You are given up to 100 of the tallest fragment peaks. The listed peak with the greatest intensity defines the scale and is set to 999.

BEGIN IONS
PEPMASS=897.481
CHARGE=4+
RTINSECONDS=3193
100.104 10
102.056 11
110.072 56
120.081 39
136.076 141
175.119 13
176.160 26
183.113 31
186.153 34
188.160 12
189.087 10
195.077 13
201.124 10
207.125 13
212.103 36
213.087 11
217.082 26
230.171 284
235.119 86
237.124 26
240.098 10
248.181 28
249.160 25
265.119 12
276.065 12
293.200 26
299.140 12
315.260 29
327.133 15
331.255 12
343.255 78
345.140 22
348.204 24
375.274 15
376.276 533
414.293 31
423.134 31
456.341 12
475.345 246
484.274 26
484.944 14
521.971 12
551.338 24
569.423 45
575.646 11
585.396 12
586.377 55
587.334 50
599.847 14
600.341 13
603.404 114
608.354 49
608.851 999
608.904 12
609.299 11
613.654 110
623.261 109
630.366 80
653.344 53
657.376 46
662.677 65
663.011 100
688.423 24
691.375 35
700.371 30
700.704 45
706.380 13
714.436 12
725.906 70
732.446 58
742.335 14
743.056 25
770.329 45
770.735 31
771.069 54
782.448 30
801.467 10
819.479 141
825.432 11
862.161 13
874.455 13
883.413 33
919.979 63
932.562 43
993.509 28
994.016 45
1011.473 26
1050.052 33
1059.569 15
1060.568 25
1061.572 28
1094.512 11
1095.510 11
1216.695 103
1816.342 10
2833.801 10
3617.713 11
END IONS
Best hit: [TMT6plex]-LATDK[TMT6plex]NDPHLC[Carbamidomethyl]DFIETYYLSEQVK[TMT6plex]
Assignment confidence: 90%
Backbone bonds with an ion: 17 of 23
Protein: Ferritin heavy chain (Fth1, P09528)
Species: Mus musculus
Peaks accounted for: 376.276 (y1+ +K[TMT6plex]) | 475.345 (y2+ +V) | 603.404 (y3+ +Q) | 732.446 (y4+ +E) | 819.479 (y5+ +S) | 932.562 (y6+ +L) | 343.255 (b1+ +[TMT6plex]-L) | 414.293 (b2+ +A) | 630.366 (b4+ +TD) | 551.338 (b6++ +K[TMT6plex]N) | 1216.695 (b7+ +D) | 608.851 (b7++) | 657.376 (b8++ +P) | 725.906 (b9++ +H) | 484.274 (b9+++) | 782.448 (b10++ +L) | 521.971 (b10+++) | 919.979 (b12++ +C[Carbamidomethyl]D) | 613.654 (b12+++) | 993.509 (b13++ +F) | 662.677 (b13+++) | 1050.052 (b14++ +I) | 700.371 (b14+++) | 585.396 (y3-H2O+) | 586.377 (y3-NH3+) | 714.436 (y4-H2O+) | 801.467 (y5-H2O+) | 599.847 (b7-H2O++) | 600.341 (b7-NH3++) | 315.260 (a1+) | 183.113 (internal LS-H2O) | 189.087 (internal TD-CO) | 201.124 (internal LS) | 207.125 (internal PH-CO) | 213.087 (internal DP) | 217.082 (internal TD) | 235.119 (internal PH) | 237.124 (internal TY-CO) | 265.119 (internal TY) | 276.065 (internal C[Carbamidomethyl]D) | 299.140 (internal YY-CO) | 327.133 (internal YY) | 345.140 (internal SEQ) | 348.204 (internal PHL) | 423.134 (internal C[Carbamidomethyl]DF) | 587.334 (internal DK[TMT6plex]N) | 623.261 (internal PHLC[Carbamidomethyl]D) | 770.329 (internal PHLC[Carbamidomethyl]DF) | 102.056 (imm E) | 110.072 (imm H) | 120.081 (imm F) | 136.076 (imm Y) | 230.171 (intact tag) | 663.011 (b13+++ isotope) | 700.704 (b14+++ isotope) | 994.016 (b13++ isotope)

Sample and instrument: Sample origin: Mus musculus. Recorded for this sample: strain: C57BL/6 background; material: tibialis anterior muscle; health: mixed: healthy and Duchenne muscular dystrophy models; time: 80 weeks of age; multiplexed genotypes: wild type, mdx, mdx52 (3 mice each); fraction: IEF fraction 56. Proteolysis: trypsin. Acquired on Q Exactive with HCD.